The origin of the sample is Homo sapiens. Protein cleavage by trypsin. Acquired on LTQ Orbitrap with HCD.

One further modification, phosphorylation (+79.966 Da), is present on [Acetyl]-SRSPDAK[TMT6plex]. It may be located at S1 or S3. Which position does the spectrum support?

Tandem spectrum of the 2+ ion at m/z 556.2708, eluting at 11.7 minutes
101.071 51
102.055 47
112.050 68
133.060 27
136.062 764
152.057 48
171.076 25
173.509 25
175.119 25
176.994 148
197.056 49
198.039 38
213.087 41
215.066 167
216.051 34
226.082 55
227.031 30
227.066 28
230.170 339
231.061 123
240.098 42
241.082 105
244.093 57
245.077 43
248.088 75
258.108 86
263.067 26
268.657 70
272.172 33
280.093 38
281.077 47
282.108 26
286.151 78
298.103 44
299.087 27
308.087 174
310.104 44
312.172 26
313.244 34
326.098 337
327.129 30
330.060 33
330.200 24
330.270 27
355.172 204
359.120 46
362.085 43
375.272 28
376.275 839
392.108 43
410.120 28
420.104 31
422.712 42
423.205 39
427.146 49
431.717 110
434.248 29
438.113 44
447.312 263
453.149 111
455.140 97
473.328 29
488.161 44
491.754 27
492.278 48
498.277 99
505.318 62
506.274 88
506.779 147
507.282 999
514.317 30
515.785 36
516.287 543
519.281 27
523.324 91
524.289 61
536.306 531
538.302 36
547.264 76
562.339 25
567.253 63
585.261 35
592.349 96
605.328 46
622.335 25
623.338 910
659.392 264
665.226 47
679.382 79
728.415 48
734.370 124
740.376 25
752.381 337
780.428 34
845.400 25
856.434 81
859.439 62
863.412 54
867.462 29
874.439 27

Looking at b2 at 286.151 and y6^2 at 491.754, the match is with S3, not with S1. site: S3 | peptide: [Acetyl]-SRS[Phospho]PDAK[TMT6plex].

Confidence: 98%
Annotation:
mz,ion
102.055,a1
230.170,cleaved tag
286.151,b2
330.200,y4^2
355.172,b3-H3PO4
376.275,y1
447.312,y2
453.149,b3
491.754,y6^2
507.282,parent-H3PO4^2
547.264,parent-H2O^2
562.339,y3
567.253,b5-H3PO4
659.392,y4
665.226,b5
728.415,y5-H3PO4